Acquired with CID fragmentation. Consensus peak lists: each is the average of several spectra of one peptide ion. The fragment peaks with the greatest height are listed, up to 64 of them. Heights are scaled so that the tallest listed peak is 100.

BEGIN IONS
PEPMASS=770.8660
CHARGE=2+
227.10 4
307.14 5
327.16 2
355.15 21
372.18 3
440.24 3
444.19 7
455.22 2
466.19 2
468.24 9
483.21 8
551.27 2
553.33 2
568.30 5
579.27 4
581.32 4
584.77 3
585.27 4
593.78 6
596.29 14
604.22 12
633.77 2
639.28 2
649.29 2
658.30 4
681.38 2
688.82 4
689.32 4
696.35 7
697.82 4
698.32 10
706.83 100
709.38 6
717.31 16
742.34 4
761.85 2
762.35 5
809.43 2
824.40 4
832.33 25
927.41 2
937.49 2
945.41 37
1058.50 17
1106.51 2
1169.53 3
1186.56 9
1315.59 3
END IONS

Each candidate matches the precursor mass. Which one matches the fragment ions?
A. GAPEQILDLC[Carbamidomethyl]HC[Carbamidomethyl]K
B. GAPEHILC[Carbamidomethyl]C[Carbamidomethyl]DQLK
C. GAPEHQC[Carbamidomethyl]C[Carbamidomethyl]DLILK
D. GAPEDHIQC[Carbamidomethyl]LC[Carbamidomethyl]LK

Answer: A
Match counts for b and y ions: 19 for A, 8 for B, 8 for C and 8 for D.

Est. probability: 0.99
Ions assigned: y2 at 307.14; y3 at 444.19; y4 at 604.22; y5 at 717.31; y6 at 832.33; y7 at 945.41; y8 at 1058.50; y9 at 1186.56; y9²⁺ at 593.78; y10 at 1315.59; y10²⁺ at 658.30; y11²⁺ at 706.83; y12²⁺ at 742.34; b4 at 355.15; b5 at 483.21; b6 at 596.29; b7 at 709.38; b8 at 824.40; b9 at 937.49; y7-H2O at 927.41; y9-NH3 at 1169.53; y9-H2O²⁺ at 584.77; y9-NH3²⁺ at 585.27; y10-H2O²⁺ at 649.29; y11-NH3²⁺ at 698.32; b5-NH3 at 466.19; b6-NH3 at 579.27; a4 at 327.16; a5 at 455.22; a6 at 568.30; a7 at 681.38; precursor-H2O²⁺ at 761.85; precursor-NH3²⁺ at 762.35; PE internal at 227.10; PEQI internal at 468.24; PEQIL internal at 581.32; PEQILD internal at 696.35